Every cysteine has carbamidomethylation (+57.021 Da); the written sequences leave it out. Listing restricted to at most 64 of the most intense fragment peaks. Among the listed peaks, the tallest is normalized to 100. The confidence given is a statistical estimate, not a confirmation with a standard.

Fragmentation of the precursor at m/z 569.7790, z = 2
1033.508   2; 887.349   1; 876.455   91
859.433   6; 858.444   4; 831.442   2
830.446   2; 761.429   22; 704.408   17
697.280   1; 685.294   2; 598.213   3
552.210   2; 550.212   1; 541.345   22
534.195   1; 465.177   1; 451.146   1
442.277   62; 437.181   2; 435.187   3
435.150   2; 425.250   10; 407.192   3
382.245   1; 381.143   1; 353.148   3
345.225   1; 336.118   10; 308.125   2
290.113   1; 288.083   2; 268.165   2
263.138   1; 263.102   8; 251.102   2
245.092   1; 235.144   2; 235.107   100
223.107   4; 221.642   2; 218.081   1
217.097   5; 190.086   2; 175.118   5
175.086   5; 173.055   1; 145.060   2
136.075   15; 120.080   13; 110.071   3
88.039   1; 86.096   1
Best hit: DFN[Deamidated]GYVPGIR, 99%
Modifications: deamidation on N3 | Calculated mass: 1137.5455 Da | Precursor error: -1.8 ppm | Cleavages seen: 7 of 9 | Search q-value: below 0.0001 | Order not fixed by the main ion series: D1-F2, G8-I9
Fragment matches: 86.10 is Imm-L/I, 88.04 is a1, 120.08 is Imm-F, 136.08 is Imm-Y, 145.06 is internal-N[Deamidated]G-CO, 173.06 is internal-N[Deamidated]G, 175.12 is y1, 235.11 is a2, 235.14 is internal-YV-CO, 245.09 is b2-H2O, 263.10 is b2, 263.14 is internal-YV, 268.17 is internal-PGI, 336.12 is internal-N[Deamidated]GY, 345.23 is y3, 425.25 is y4-NH3, 435.15 is b4, 435.19 is internal-N[Deamidated]GYV, 442.28 is y4, 541.35 is y5, 598.21 is b5, 697.28 is b6, 704.41 is y6, 761.43 is y7, 859.43 is y8-NH3, 876.46 is y8

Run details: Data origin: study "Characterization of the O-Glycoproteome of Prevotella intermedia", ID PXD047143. The sample originates from Prevotella intermedia ATCC 25611 = DSM 20706. Experimental condition: strain: ATCC 25611. The digestion used trypsin. Which instrument? Orbitrap Fusion Lumos.